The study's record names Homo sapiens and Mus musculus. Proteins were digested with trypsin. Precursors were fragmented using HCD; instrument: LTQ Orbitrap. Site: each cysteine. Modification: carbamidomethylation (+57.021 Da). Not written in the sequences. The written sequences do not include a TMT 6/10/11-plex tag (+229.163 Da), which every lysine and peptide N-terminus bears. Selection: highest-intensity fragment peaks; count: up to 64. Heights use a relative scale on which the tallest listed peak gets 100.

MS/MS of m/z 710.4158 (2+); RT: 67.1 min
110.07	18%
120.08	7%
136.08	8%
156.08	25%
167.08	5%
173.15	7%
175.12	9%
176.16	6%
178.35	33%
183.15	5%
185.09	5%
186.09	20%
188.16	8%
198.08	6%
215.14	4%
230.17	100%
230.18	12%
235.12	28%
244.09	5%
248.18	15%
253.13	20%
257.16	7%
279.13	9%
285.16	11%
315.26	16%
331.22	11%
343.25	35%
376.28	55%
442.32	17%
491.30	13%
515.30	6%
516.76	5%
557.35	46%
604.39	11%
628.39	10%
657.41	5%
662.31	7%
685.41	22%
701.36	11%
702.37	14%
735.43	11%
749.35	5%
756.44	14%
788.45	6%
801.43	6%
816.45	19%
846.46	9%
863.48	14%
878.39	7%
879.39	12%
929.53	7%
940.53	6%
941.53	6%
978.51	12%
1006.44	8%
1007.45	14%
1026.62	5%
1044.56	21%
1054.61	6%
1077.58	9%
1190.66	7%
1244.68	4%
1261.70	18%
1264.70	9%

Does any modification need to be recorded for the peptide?
No, none to report.

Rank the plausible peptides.
- LVDQMIDK | very strong, 99%

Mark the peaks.
230.17  intact tag
376.28  y1
557.35  b3
343.25  b1
685.41  b4
1044.56  b7
816.45  b5
442.32  b2
315.26  a1
863.48  y5
491.30  y2
978.51  y6
735.43  y4
604.39  y3
1077.58  y7
846.46  y5-NH3
929.53  b6
788.45  a5
657.41  a4

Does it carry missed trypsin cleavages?
Missed cleavages: none.

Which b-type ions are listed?
b1, b2, b3, b4, b5, b6 and b7.

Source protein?
Protein diaphanous homolog 1 (Diaph1, O08808, Mus musculus), residues 455 to 462.